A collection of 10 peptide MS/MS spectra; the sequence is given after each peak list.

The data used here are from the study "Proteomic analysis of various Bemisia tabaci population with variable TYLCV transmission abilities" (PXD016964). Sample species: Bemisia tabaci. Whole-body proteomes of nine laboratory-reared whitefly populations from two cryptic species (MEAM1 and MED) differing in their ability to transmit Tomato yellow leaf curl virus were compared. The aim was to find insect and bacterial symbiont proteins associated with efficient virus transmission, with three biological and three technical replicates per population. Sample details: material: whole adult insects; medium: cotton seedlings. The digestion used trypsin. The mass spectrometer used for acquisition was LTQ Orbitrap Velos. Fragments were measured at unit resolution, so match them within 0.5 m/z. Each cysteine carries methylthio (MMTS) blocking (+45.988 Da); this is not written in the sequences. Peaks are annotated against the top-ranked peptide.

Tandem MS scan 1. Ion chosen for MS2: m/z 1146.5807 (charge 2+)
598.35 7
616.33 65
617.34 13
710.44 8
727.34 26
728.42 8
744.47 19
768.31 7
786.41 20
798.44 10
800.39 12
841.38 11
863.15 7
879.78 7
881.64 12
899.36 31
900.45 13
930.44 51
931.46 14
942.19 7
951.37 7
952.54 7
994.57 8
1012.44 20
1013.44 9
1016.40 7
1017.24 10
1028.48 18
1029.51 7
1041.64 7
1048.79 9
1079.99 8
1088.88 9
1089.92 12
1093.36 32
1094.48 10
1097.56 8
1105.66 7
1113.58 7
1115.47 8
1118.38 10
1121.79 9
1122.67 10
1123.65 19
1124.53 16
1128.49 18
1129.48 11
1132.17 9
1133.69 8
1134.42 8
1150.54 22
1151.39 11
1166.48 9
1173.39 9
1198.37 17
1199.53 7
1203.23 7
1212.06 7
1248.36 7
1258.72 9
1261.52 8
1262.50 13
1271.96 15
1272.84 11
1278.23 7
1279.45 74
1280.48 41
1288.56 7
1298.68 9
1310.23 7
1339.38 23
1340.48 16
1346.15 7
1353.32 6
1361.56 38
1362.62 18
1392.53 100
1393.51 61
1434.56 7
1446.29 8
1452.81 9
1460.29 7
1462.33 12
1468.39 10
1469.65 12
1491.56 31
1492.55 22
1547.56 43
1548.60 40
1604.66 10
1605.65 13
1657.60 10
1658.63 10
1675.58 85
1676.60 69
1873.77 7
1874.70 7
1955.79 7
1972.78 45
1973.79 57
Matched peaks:
598.35 y6-H2O
616.33 y6
617.34 y6 isotope
744.47 y7
800.39 b7
899.36 b8
900.45 b8 isotope
930.44 y8
931.46 y8 isotope
994.57 b9-H2O
1012.44 b9
1013.44 b9 isotope
1093.36 y9
1094.48 y9 isotope
1113.58 a10
1150.54 y10
1151.39 y10 isotope
1198.37 b11
1199.53 b11 isotope
1261.52 y11-H2O
1262.50 y11-NH3
1279.45 y11
1280.48 y11 isotope
1361.56 b12
1362.62 b12 isotope
1392.53 y12
1393.51 y12 isotope
1491.56 y13
1492.55 y13 isotope
1547.56 b13
1548.60 b13 isotope
1604.66 y14
1657.60 b14-H2O
1675.58 b14
1676.60 b14 isotope
1873.77 b16
1874.70 b16 isotope
1955.79 b17-NH3
1972.78 b17
1973.79 b17 isotope
ID: ITDEDLLVIEGYWQPTVGDK picked at isotope +1 (confidence 99%)
Matched intensity: 66%

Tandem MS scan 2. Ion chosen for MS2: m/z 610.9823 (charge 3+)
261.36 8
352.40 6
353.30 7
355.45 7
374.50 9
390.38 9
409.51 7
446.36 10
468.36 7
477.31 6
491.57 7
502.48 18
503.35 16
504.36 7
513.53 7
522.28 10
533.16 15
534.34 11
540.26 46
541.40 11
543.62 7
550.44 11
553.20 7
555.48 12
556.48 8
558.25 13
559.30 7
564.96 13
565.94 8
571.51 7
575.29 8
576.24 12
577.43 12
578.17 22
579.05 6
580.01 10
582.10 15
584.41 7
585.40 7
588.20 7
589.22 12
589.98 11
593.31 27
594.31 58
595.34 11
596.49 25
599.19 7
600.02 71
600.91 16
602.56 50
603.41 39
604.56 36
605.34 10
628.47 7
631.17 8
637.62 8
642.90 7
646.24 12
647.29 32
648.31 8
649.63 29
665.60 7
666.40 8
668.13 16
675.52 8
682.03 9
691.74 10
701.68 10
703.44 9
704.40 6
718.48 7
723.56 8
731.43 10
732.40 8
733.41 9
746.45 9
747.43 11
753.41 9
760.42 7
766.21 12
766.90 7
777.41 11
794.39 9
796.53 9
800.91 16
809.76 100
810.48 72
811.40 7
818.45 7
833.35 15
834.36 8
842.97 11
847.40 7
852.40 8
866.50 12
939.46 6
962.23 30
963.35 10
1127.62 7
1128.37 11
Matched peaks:
540.26 y13^3 or b5-NH3
637.62 y10^2
701.68 y11^2
703.44 y6
766.21 y12^2
809.76 y13^2
818.45 y7
1127.62 b9
ID: VLSEKYEYDVTEARK picked at isotope +1 (confidence 99%)
Matched intensity: 14%

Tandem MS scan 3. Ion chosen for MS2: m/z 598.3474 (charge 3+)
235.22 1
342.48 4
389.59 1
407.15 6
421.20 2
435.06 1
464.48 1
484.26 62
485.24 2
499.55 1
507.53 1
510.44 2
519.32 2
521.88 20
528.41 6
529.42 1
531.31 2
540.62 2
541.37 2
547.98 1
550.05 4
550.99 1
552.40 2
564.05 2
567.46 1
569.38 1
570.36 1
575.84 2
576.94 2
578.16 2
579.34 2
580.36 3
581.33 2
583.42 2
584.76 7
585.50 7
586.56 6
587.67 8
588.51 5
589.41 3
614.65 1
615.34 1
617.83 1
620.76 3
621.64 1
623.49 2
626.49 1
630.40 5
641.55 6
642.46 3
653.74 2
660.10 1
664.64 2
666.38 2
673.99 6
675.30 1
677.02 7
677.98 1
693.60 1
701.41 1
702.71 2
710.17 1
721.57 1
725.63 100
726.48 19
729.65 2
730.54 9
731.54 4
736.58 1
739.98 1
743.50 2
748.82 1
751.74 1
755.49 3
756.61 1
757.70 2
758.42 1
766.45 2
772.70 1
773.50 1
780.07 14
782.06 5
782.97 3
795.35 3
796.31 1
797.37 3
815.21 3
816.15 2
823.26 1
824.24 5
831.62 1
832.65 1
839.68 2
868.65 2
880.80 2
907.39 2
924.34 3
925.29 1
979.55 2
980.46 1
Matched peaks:
421.20 b4-H2O
484.26 y13^3
510.44 b5
521.88 y14^3
528.41 y9^2
584.76 y10^2
641.55 y11^2
677.02 y12^2
725.63 y13^2
782.06 y14^2
839.68 y15^2
ID: LDIPALIKDPQNANIR picked at isotope +2 (confidence 99%)
Matched intensity: 49%

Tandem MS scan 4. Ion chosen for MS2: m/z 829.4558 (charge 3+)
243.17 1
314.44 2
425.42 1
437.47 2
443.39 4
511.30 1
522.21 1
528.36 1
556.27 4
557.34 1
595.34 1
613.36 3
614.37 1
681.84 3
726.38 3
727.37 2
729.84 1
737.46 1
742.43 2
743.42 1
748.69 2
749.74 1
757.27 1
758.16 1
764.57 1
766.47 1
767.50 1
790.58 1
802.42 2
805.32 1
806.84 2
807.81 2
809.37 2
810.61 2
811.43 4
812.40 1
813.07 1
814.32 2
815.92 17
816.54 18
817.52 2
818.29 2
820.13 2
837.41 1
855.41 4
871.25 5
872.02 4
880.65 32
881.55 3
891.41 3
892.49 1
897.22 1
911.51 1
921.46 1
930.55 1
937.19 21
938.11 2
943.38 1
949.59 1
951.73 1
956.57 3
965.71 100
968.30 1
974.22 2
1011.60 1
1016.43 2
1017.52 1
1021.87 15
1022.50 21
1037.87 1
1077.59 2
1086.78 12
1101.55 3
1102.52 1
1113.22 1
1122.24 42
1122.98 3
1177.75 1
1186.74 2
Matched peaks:
556.27 b5
557.34 b5 isotope
613.36 b6
614.37 b6 isotope
681.84 y18^3
726.38 b7
727.37 b7 isotope
815.92 y14^2
855.41 b8
880.65 y15^2
937.19 y16^2
956.57 y17-H2O^2
965.71 y17^2
1022.50 y18^2
1086.78 y19^2
1122.24 y20^2
1186.74 y21^2
ID: IEAELGLEPVEQEVIVLYKGEK picked at isotope +1 (confidence 99%)
Matched intensity: 66%

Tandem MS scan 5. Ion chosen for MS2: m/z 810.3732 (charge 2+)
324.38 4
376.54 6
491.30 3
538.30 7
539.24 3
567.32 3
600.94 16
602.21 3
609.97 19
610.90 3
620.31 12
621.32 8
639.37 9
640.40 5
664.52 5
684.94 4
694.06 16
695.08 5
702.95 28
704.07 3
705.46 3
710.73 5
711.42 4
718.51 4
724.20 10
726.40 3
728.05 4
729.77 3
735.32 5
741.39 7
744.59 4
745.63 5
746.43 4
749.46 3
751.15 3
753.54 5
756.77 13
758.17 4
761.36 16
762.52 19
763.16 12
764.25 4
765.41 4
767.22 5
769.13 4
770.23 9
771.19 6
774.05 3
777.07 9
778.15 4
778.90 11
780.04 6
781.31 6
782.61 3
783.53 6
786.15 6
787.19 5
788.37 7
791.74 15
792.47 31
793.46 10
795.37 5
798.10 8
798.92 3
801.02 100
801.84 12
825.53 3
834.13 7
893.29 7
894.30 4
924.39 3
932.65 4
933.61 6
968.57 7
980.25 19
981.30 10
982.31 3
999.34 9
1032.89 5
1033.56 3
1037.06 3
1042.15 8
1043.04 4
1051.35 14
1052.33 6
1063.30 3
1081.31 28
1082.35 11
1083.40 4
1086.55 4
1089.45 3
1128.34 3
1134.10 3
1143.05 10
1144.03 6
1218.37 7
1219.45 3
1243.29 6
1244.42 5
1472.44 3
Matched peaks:
538.30 b4
539.24 b4 isotope
600.94 y11-H2O^2
602.21 y5-H2O
609.97 y11^2
620.31 y5
639.37 b5
640.40 b5 isotope
702.95 y12^2
726.40 b6
735.32 y6
795.37 b7-H2O
801.02 p-H2O^2
893.29 y8
894.30 y8 isotope
980.25 y9
999.34 b9
1063.30 y10-H2O
1081.31 y10
1082.35 y10 isotope
1128.34 b10
1218.37 y11
1219.45 y11 isotope
1243.29 b11
1244.42 b11 isotope
1472.44 b13
ID: LTWHTSSADEDTQK picked at isotope +1 (confidence 99%)
Matched intensity: 40%

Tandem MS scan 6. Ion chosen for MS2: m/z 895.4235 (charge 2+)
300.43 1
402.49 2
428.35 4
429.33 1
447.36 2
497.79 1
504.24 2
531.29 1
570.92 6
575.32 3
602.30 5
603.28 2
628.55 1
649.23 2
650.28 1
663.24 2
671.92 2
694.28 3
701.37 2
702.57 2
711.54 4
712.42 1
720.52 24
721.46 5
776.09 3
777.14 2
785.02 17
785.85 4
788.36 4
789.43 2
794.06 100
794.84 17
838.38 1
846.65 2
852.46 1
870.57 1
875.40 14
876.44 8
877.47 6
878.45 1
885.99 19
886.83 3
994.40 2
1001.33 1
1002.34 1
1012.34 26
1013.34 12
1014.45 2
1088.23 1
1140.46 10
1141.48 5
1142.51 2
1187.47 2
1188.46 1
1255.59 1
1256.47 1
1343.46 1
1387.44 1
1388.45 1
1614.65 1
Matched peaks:
570.92 y10^2
602.30 y5
603.28 y5 isotope
671.92 y12^2
694.28 b13^2
701.37 y6
711.54 y13-H2O^2
720.52 y13^2
785.02 y14-H2O^2
788.36 y7
789.43 y7 isotope
794.06 y14^2
875.40 y8
876.44 y8 isotope
885.99 p-H2O^2
1012.34 y9
1013.34 y9 isotope
1140.46 y10
1141.48 y10 isotope
1187.47 b11
1188.46 b11 isotope
1614.65 b15
ID: SDFPSDKHSSVAEQVR picked at isotope +1 (confidence 99%)
Matched intensity: 76%

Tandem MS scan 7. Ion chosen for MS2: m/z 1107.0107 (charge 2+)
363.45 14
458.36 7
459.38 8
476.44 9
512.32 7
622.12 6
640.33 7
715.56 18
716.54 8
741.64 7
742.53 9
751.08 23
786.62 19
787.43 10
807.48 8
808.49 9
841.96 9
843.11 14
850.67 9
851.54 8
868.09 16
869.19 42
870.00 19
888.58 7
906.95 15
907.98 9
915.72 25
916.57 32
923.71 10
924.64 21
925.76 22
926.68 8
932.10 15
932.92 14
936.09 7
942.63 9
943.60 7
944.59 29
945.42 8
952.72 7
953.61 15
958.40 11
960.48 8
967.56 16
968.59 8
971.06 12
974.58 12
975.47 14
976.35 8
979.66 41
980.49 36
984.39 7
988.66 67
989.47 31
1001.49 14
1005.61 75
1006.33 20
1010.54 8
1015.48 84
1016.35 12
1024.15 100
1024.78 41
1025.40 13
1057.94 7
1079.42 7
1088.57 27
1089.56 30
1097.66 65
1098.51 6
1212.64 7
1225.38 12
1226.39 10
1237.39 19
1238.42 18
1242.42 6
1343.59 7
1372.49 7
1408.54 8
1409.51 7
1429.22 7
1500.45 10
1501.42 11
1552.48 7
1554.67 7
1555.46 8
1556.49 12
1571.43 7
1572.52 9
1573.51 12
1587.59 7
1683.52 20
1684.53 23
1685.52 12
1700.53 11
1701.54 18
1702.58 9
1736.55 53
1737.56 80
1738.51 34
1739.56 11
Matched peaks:
458.36 b4-H2O
459.38 b4-NH3
476.44 b4
512.32 y5
640.33 y6
869.19 y17^2
925.76 y18^2
958.40 b10-NH3
975.47 b10
976.35 b10 isotope
988.66 b19^2
1024.15 b20^2
1097.66 p-H2O^2
1237.39 y11
1238.42 y11 isotope
1408.54 b14-NH3
1409.51 b14-NH3 isotope
1554.67 b15-H2O
1572.52 b15
1736.55 y17
ID: QYALPSGGSNPTHDFQFGAAF picked at isotope +1 (confidence 98%)
Matched intensity: 27%

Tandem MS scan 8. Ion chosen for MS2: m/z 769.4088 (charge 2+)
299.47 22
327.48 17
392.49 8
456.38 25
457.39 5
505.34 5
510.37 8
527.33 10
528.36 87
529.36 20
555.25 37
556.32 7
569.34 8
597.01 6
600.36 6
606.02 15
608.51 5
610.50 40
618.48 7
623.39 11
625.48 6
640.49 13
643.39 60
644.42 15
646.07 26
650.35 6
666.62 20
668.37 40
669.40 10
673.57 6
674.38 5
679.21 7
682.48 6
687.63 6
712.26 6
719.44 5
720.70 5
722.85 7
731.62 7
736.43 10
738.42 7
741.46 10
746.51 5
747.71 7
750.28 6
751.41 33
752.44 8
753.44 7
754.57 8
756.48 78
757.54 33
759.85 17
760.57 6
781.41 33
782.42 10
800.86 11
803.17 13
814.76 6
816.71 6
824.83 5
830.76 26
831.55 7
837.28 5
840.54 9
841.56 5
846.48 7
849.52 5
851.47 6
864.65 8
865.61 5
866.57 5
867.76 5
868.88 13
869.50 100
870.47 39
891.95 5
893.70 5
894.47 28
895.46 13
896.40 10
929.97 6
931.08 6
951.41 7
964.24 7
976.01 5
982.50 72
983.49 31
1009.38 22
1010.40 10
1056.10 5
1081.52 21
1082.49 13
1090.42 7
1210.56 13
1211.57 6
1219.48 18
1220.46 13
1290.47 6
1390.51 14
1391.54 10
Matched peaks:
456.38 b3
457.39 b3 isotope
510.37 y4-H2O
527.33 a4
528.36 y4
529.36 y4 isotope
555.25 b4
556.32 b4 isotope
606.02 y10^2
640.49 a5
643.39 y5
644.42 y5 isotope
650.35 b5-H2O
668.37 b5
669.40 b5 isotope
738.42 y6-H2O
756.48 y6
757.54 y6 isotope
759.85 p-H2O^2
781.41 b6
782.42 b6 isotope
851.47 y7-H2O
869.50 y7
870.47 y7 isotope
894.47 b7
895.46 b7 isotope
982.50 y8
983.49 y8 isotope
1009.38 b8
1010.40 b8 isotope
1081.52 y9
1082.49 y9 isotope
1210.56 y10
1211.57 y10 isotope
1390.51 b11
1391.54 b11 isotope
ID: YYEVILIDPFHK picked at isotope +1 (confidence 99%)
Matched intensity: 62%

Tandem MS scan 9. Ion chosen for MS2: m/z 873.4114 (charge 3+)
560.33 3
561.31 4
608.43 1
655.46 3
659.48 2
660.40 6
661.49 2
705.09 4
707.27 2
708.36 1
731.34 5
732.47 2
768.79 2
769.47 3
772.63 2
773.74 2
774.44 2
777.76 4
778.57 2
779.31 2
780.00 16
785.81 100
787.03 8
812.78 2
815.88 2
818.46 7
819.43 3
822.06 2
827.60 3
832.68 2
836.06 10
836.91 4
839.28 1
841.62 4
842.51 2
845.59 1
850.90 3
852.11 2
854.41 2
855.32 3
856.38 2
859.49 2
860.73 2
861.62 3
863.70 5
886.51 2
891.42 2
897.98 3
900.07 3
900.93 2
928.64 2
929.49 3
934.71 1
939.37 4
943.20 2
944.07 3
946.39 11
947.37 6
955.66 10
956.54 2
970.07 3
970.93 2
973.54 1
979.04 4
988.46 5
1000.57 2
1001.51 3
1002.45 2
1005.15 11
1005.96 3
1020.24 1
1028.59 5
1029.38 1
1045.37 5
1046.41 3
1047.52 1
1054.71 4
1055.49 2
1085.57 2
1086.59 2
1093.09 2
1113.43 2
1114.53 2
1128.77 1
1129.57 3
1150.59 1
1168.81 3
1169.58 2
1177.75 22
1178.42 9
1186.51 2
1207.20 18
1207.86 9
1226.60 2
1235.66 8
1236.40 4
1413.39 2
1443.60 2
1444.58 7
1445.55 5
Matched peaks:
561.31 y5
660.40 y6
661.49 y6 isotope
731.34 y7
732.47 y7 isotope
785.81 y21^3
818.46 y8
819.43 y8 isotope
836.06 b14^2
841.62 y15^2
897.98 y16^2
900.07 b15^2
929.49 y9-NH3
946.39 y9
947.37 y9 isotope
955.66 y17^2
979.04 b17^2
1005.15 y18^2
1054.71 y19^2
1177.75 y21^2
1235.66 b22^2
ID: CLPCVVDIQHENQVQSAVDEAVK picked at isotope +2 (confidence 98%)
Matched intensity: 49%

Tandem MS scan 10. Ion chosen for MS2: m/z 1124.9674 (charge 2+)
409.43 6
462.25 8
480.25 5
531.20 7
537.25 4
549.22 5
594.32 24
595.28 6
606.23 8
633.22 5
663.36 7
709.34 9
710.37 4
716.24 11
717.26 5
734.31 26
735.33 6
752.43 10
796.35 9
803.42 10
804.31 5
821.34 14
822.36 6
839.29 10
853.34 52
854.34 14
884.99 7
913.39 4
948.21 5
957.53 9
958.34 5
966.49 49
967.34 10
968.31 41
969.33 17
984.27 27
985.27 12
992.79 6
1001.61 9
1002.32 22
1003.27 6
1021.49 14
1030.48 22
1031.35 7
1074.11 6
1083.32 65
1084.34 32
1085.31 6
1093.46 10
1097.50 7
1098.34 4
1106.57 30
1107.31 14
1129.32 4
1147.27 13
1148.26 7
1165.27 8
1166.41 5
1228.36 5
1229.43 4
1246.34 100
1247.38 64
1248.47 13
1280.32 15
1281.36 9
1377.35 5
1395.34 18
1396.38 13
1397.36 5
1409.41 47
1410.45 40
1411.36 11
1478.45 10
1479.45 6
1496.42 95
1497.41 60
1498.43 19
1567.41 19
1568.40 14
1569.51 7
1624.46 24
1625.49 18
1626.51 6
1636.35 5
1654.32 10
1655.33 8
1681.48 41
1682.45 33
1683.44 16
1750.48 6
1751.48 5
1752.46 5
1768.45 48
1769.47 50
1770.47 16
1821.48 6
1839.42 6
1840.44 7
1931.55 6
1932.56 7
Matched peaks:
537.25 y4
594.32 y5
595.28 y5 isotope
606.23 b7-H2O
709.34 y6
710.37 y6 isotope
796.35 y7
839.29 b10
853.34 y8
854.34 y8 isotope
966.49 y18^2
968.31 y9
969.33 y9 isotope
984.27 b11-H2O
985.27 b11-H2O isotope
992.79 y19-H2O^2
1002.32 b11
1003.27 b11 isotope
1021.49 y20-H2O^2
1030.48 y20^2
1083.32 y10
1084.34 y10 isotope
1147.27 b12-H2O
1148.26 b12-H2O isotope
1165.27 b12
1166.41 b12 isotope
1228.36 y11-H2O
1229.43 y11-H2O isotope
1246.34 y11
1247.38 y11 isotope
1280.32 b13
1281.36 b13 isotope
1377.35 b14-H2O
1395.34 b14
1396.38 b14 isotope
1409.41 y12
1410.45 y12 isotope
1478.45 y13-H2O
1496.42 y13
1497.41 y13 isotope
1567.41 y14
1568.40 y14 isotope
1624.46 y15
1625.49 y15 isotope
1636.35 b17-H2O
1654.32 b17
1655.33 b17 isotope
1681.48 y16
1682.45 y16 isotope
1750.48 y17-H2O
1768.45 y17
1769.47 y17 isotope
1821.48 b19-H2O
1839.42 b19
1840.44 b19 isotope
1931.55 y18
1932.56 y18 isotope
ID: TSGAYSGGASYYDDGSDGQYVK picked at isotope +1 (confidence 99%)
Matched intensity: 77%